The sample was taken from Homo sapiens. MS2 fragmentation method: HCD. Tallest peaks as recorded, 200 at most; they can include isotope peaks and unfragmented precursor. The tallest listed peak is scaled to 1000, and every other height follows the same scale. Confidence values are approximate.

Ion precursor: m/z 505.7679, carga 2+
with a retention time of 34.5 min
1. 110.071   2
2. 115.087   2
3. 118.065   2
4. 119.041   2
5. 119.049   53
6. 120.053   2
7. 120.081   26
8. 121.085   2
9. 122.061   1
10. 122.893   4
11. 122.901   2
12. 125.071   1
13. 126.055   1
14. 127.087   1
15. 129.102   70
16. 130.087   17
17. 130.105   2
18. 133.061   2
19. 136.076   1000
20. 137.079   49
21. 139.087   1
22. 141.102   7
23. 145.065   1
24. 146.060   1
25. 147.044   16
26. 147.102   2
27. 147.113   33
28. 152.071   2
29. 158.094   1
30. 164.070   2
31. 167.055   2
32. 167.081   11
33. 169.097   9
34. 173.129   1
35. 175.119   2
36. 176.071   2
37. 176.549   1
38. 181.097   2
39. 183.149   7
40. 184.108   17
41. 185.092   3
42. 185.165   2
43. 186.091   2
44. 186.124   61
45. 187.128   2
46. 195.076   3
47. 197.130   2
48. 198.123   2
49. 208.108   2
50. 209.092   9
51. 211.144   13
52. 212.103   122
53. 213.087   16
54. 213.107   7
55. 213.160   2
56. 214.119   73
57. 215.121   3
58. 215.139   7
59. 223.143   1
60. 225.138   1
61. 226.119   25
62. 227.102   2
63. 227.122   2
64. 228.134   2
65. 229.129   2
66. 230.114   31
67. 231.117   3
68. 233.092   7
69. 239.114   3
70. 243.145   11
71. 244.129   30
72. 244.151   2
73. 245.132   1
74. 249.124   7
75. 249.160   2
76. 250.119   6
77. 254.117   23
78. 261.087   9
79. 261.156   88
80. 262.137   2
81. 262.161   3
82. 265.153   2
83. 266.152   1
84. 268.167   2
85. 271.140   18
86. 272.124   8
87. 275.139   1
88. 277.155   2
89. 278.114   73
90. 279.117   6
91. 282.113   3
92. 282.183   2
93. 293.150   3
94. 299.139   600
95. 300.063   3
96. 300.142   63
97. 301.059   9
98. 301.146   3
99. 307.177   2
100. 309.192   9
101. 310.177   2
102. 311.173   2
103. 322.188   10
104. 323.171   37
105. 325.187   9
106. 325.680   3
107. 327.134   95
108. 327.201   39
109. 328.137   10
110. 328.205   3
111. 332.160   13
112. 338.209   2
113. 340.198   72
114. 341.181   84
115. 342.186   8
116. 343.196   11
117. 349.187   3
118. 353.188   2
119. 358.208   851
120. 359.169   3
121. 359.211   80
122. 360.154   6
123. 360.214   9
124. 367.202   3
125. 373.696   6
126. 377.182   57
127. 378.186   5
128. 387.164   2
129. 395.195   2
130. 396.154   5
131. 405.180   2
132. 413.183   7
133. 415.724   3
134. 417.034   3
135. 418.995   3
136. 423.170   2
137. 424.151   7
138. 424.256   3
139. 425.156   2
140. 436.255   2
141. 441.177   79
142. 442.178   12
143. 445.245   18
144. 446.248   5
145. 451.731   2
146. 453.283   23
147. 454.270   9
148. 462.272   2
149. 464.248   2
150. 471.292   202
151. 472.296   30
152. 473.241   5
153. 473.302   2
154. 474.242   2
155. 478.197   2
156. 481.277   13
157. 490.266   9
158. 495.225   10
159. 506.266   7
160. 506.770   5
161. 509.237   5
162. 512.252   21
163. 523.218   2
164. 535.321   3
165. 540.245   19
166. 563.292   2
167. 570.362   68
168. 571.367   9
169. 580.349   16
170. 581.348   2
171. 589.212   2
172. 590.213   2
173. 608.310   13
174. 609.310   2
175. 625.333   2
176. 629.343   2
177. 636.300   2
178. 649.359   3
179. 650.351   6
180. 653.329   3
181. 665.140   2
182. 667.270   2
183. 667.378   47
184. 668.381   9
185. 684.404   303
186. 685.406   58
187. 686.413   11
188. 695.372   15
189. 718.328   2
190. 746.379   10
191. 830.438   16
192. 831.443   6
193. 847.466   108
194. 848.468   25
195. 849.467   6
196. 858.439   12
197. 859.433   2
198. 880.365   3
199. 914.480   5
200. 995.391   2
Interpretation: YYNVLPNK, 99%
PTMs: none; Share of listed intensity explained: 87%; Bonds covered: 7 of 7; Protein match: Xaa-Arg dipeptidase (PM20D2, Q8IYS1); Location: 314-321; Species: Homo sapiens; Observed mass: 1009.521 Da; Stretches of unproven order: none
Fragment matches: 147.113 = y1, 261.156 = y2, 358.208 = y3, 471.292 = y4, 570.362 = y5, 684.404 = y6, 847.466 = y7, 327.134 = b2, 441.177 = b3, 540.245 = b4, 653.329 = b5, 129.102 = y1-18, 130.087 = y1-17, 243.145 = y2-18, 244.129 = y2-17, 340.198 = y3-18, 341.181 = y3-17, 453.283 = y4-18, 454.270 = y4-17, 667.378 = y6-17, 830.438 = y7-17, 415.724 = y7-17^2, 423.170 = b3-18, 424.151 = b3-17, 523.218 = b4-17, 636.300 = b5-17, 299.139 = a2, 413.183 = a3, 512.252 = a4, 625.333 = a5, 183.149 = internal-LP-28, 184.108 = internal-PN-28, 185.165 = internal-VL-28, 186.124 = internal-NV-28, 211.144 = internal-LP, 212.103 = internal-PN, 213.160 = internal-VL, 214.119 = internal-NV, 250.119 = internal-YN-28, 278.114 = internal-YN, 325.187 = internal-LPN, 327.201 = internal-NVL, 377.182 = internal-YNV, 424.256 = internal-NVLP, 490.266 = internal-YNVL, 136.076 = Y immonium, 130.105 = y1-18 13C, 137.079 = Y immonium 13C, 187.128 = internal-NV-28 13C, 213.107 = internal-PN 13C, 215.121 = internal-NV 13C, 244.151 = y2-18 13C, 245.132 = y2-17 13C, 262.161 = y2 13C, 279.117 = internal-YN 13C, 300.142 = a2 13C, 301.146 = a2 13C2, 328.137 = b2 13C, 328.205 = internal-NVL 13C, 342.186 = y3-17 13C, 359.211 = y3 13C, 360.214 = y3 13C2, 378.186 = internal-YNV 13C, 425.156 = b3-17 13C, 442.178 = b3 13C, 472.296 = y4 13C, 473.302 = y4 13C2, 571.367 = y5 13C, 668.381 = y6-17 13C, 685.406 = y6 13C, 686.413 = y6 13C2, 831.443 = y7-17 13C, 848.468 = y7 13C, 849.467 = y7 13C2